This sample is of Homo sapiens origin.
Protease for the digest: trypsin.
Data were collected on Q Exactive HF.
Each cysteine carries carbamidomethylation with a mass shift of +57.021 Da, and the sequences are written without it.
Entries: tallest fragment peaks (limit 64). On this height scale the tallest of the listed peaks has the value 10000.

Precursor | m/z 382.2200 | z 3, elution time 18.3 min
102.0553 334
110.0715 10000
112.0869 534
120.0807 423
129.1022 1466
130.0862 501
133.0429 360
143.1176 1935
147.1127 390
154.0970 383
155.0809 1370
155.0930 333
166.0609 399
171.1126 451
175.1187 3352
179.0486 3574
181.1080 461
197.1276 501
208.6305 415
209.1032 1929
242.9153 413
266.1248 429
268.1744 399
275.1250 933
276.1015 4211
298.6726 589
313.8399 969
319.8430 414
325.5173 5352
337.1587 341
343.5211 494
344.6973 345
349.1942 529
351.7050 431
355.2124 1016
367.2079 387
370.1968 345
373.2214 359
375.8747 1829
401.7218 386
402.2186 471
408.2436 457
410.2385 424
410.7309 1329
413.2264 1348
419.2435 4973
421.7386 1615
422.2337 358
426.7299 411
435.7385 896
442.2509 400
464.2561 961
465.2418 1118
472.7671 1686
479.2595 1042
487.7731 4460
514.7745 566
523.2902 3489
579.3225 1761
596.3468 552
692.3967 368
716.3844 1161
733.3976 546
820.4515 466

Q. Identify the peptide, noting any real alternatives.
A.
* VAHQLHQRR [99%]

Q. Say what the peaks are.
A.
110.0715,imm. H
112.0869,imm. R-NH3
143.1176,a2
171.1126,b2
175.1187,y1
181.1080,int AH-CO
209.1032,int AH
266.1248,int HQ
298.6726,y4++
325.5173,y7+++
337.1587,int AHQ
349.1942,y8+++
355.2124,y5++
410.7309,y6-NH3++
419.2435,y6++
442.2509,y3-NH3
479.2595,y7-NH3++
487.7731,y7++
514.7745,y8-NH3++
523.2902,y8++
692.3967,y5-NH3
820.4515,y6-NH3